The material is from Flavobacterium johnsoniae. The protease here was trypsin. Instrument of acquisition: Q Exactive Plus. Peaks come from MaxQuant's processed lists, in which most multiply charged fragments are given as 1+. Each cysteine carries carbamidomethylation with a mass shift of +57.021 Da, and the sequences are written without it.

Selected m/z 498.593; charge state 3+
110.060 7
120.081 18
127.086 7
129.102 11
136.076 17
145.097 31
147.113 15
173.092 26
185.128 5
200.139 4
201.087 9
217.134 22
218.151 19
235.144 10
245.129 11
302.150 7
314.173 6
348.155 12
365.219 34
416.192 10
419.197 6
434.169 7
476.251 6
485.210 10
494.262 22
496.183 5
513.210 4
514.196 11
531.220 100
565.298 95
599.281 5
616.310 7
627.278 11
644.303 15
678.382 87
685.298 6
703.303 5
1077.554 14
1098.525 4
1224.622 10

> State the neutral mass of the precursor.
Neutral mass = 3 × (m/z − 1.00728) = 1492.757 Da.

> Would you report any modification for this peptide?
No, nothing to report.

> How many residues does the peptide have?
Residue count: 14.

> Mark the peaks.
147.113 y1; 218.151 y2; 365.219 y3; 494.262 y4; 565.298 y5; 678.382 y6; 1077.554 y10; 1224.622 y11; 173.092 b2; 703.303 b7; 129.102 y1-H2O; 200.139 y2-H2O; 476.251 y4-H2O; 685.298 b7-H2O; 145.097 a2; 185.128 int LA; 201.087 int AE; 217.134 int PF-CO; 245.129 int PF; 302.150 int PFG; 314.173 int LAE; 348.155 int AEF; 416.192 int PFGN; 434.169 int FGND; 531.220 int PFGND; 644.303 int PFGNDL; 120.081 imm(F)

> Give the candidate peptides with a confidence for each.
ATPFGNDLLAEFAK (confidence 99%)